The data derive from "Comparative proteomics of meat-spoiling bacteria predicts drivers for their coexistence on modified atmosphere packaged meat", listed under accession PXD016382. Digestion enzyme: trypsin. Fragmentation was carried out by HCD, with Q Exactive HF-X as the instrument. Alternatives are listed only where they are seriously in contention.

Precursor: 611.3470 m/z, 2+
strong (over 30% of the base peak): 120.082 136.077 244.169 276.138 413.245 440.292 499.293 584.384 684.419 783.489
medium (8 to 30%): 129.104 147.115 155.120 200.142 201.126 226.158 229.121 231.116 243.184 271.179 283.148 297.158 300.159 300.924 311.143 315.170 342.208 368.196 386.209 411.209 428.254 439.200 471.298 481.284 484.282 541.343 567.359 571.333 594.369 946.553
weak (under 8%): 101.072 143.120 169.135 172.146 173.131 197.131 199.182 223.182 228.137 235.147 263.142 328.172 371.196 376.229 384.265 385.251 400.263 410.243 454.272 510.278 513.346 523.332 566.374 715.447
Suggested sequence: GAFYVLMPVPK [0.99]
PTMs: none | Monoisotopic mass: 1220.6628 Da | Precursor mass error: +13.7 ppm | Bond coverage: 7 of 10 | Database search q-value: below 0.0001 | Species: Leuconostoc gelidum | Observed mass: 1220.679 Da
Fragment matches:
120.082,Imm-F
244.169,y2+
783.489,y7+
684.419,y6+
276.138,b3+
440.292,y4+
136.077,Imm-Y
946.553,y8+
571.333,y5+
129.104,y1-H2O+
226.158,y2-H2O+
411.209,a4+
147.115,y1+
439.200,b4+
328.172,MPV internal
101.072,a2+
376.229,YVL internal